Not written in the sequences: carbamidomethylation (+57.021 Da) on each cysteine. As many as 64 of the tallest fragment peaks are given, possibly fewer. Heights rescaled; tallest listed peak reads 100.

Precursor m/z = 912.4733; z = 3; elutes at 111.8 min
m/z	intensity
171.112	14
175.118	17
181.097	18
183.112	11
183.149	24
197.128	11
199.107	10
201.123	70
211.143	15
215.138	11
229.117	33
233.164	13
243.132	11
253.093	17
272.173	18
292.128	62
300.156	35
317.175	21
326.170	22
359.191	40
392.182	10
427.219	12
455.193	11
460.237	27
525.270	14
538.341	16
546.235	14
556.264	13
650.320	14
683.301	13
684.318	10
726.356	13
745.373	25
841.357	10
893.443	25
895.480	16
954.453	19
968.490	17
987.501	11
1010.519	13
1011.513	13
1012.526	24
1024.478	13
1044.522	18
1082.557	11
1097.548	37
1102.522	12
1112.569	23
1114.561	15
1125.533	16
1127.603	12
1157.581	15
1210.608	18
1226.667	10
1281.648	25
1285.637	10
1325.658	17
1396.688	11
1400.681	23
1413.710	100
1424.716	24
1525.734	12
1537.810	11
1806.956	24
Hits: {"DIYQYVLGEIKPTLDELGIDTPDK": "highly likely, 90%"}
Calculated mass: 2734.3953 Da; Precursor error: +1.0 ppm; Backbone bonds with an ion: 9 of 23; Protein match: Cytochrome c oxidase subunit 5A, mitochondrial (g.8202, A0A1B6EWA9); Order not fixed by the main ion series: D1-I2, Q4-Y5, V6-K11, P12-L14, E16-L17, G18-D20, P22-K24
Matched peaks:
201.12	a2+
229.12	b2+
300.16	int LGE
359.19	y3+
392.18	b3+
427.22	int PTLD
455.19	int YQY
460.24	y4+
650.32	y12-NH3++
683.30	b5+
745.37	y7+
987.50	y9+
1102.52	y10+
1396.69	y13-NH3+
1413.71	y13+
Probable second peptide in the scan: LSTPTYGDLNHLVSLTMSGVTTCLR, charge 3, m/z 912.80; its peaks: y1+ 175.12, y8+ 893.44, y10+ 1125.53, y12+ 1325.66, y13+ 1424.72, y14+ 1537.81

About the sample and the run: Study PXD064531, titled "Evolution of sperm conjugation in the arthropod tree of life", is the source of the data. Recorded for this sample: organism: Cuerna striata; material: spermatostyles (pooled from several males); extract: SDS-PAGE gel slice, in-gel tryptic digest; fraction: gel slice 2. The protease used was trypsin. Instrument for these spectra: Orbitrap Fusion Lumos.